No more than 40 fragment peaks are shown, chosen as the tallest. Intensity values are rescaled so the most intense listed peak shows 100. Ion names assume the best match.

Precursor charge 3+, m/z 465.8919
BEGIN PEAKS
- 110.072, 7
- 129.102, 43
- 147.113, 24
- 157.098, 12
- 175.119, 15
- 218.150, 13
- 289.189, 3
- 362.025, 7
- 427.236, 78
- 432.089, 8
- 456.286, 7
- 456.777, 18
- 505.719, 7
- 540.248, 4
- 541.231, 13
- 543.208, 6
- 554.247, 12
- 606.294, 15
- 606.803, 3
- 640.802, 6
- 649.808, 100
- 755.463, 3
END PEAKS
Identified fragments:
* 147.113 = y1+ +K
* 218.150 = y2+ +A
* 289.189 = y3+ +A
* 427.236 = y8++
* 606.294 = y11++ +QDD
* 649.808 = y12++ +S
* 543.208 = b5+
* 554.247 = b10++
* 129.102 = y1-H2O+
* 640.802 = y12-H2O++
* 157.098 = a2+
* 110.072 = Imm-H
Ranking:
  PSQDDAREAHAAK (secure, 99%)
Monoisotopic mass: 1394.6539 Da
Precursor error: +0.0 ppm
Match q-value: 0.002
Source protein: Succinate--CoA ligase [ADP-forming] subunit beta (sucC, Q88FB2)
Position in protein: 235-247
Protein's organism: Pseudomonas putida
Peptide ends: one end was not made by the enzyme
Order taken from the database: Q3-D5, A6-H10

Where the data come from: Sampled organism(s): Pseudomonas putida KT2440. Proteolytic enzyme: trypsin. The instrument used was LTQ Orbitrap XL.